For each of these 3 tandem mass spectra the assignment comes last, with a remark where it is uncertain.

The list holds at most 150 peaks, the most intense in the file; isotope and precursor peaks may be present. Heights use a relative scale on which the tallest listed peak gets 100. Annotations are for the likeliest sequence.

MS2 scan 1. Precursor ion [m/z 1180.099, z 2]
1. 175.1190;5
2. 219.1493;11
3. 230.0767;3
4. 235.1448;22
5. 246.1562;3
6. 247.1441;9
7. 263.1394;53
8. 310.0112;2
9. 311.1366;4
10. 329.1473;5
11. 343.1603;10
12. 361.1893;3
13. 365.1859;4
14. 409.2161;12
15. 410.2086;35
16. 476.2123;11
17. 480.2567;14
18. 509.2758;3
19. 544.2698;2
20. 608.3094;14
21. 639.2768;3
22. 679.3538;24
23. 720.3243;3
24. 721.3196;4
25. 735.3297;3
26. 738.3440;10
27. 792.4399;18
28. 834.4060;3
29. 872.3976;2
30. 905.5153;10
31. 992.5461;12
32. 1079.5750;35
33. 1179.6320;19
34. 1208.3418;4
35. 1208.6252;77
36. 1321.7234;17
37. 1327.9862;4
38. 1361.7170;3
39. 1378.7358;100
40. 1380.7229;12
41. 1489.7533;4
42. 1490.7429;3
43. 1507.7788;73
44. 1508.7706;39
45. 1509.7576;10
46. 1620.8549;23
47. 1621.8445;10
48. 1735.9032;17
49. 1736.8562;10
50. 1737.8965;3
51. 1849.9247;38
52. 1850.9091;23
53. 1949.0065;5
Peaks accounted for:
175.1190	y_1
246.1562	y_2
409.2161	y_3
480.2567	y_4
608.3094	y_5
679.3538	y_6
792.4399	y_7
905.5153	y_8
992.5461	y_9
1079.5750	y_10
1208.6252	y_11
1321.7234	y_12
1378.7358	y_13
1507.7788	y_14
1620.8549	y_15
1735.9032	y_16
1849.9247	y_17
1949.0065	y_18
263.1394	b_2
410.2086	b_3
509.2758	b_4
738.3440	b_6
1361.7170	y_13-NH3
1489.7533	y_14-H2O
720.3243	b_6-H2O
721.3196	b_6-NH3
834.4060	b_7-NH3
235.1448	a_2
219.1493	internal FV-CO
230.0767	internal ND
247.1441	internal FV
311.1366	internal YF
329.1473	internal VND
343.1603	internal NDI
361.1893	internal FVN
476.2123	internal FVND
1508.7706	y_14 isotope
1621.8445	y_15 isotope
Match: VYFVNDIEGIESSLLAQAYAR via the M+1 peak (almost certain, 99%)
Modifications: none
Chemical formula: C107H164N26O34
Theoretical neutral mass: 2357.1903 Da
Protein match: MGS-like domain-containing protein (BJF96_g4752, A0A2J8CVR0)

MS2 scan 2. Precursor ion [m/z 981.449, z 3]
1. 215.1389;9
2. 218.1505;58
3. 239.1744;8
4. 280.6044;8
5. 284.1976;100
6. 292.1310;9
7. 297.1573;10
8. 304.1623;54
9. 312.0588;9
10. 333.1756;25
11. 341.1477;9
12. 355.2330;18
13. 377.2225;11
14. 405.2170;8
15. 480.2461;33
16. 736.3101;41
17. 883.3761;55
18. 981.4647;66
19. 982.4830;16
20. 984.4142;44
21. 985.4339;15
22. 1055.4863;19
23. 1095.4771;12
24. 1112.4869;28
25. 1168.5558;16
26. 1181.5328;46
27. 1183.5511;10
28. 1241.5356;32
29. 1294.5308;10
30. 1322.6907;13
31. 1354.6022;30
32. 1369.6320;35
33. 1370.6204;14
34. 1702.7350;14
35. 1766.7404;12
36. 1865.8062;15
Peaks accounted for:
218.1505	y_2
333.1756	y_3
480.2461	y_4
1181.5328	y_11
1766.7404	y_16
1865.8062	y_17
1294.5308	y_23++
284.1976	b_3
355.2330	b_4
Match: GILAYTEDDVVSTDM(ox)IGNENSSIFDAK and a sodium ion in place of a proton (+21.982 Da), position not fixed by the fragments (about even, 40%)

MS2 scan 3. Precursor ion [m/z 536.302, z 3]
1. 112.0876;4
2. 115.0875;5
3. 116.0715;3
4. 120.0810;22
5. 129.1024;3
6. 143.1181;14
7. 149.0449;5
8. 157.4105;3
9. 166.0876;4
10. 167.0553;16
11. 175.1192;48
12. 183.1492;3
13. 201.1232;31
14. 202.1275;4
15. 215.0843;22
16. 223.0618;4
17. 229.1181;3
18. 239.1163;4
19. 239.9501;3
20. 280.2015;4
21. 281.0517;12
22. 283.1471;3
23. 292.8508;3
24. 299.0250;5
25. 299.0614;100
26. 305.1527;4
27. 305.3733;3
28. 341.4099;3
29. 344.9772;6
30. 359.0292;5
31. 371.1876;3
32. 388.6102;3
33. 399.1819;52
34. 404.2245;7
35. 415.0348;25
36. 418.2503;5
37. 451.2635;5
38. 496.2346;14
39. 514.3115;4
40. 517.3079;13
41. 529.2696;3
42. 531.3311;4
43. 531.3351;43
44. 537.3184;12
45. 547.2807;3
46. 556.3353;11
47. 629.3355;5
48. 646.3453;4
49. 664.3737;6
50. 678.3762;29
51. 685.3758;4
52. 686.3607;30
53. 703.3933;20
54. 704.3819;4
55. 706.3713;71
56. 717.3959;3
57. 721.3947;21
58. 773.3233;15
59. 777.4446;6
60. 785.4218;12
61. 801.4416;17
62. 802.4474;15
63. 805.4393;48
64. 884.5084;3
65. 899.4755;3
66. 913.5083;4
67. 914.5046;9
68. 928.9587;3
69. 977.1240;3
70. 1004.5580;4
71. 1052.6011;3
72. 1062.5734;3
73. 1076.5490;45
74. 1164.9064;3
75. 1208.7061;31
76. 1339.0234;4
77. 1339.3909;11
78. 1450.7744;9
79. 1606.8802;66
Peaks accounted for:
175.1192	y_1
418.2503	y_3
531.3351	y_4
703.3933	y_6
451.2635	y_8++
556.3353	y_10++
1208.7061	y_11
399.1819	b_3
496.2346	b_4
706.3713	b_6
805.4393	b_7
1076.5490	b_10
514.3115	y_4-NH3
629.3355	y_5-NH3
685.3758	y_6-H2O
686.3607	y_6-NH3
785.4218	y_7-NH3
884.5084	y_8-NH3
215.0843	a_2
371.1876	a_3
678.3762	a_6
777.4446	a_7
1606.8802	p
201.1232	internal IS
229.1181	internal DI
112.0876	imm(R-NH3)
202.1275	internal IS isotope
Match: C(pyrocam)VRPPIVVGDISRR (more likely than not, 70%)

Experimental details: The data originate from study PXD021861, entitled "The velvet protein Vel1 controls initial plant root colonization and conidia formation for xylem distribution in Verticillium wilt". The sample was taken from Verticillium dahliae JR2. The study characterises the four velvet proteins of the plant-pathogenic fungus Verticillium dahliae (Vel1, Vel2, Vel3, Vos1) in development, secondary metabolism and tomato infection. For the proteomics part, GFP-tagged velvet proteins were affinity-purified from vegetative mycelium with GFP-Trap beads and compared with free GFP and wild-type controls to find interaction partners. Proteins were cut into peptides with trypsin. Instrument = Q Exactive HF. These are deconvoluted peaks, so an ion of higher charge, the precursor included, can appear at its 1+ m/z.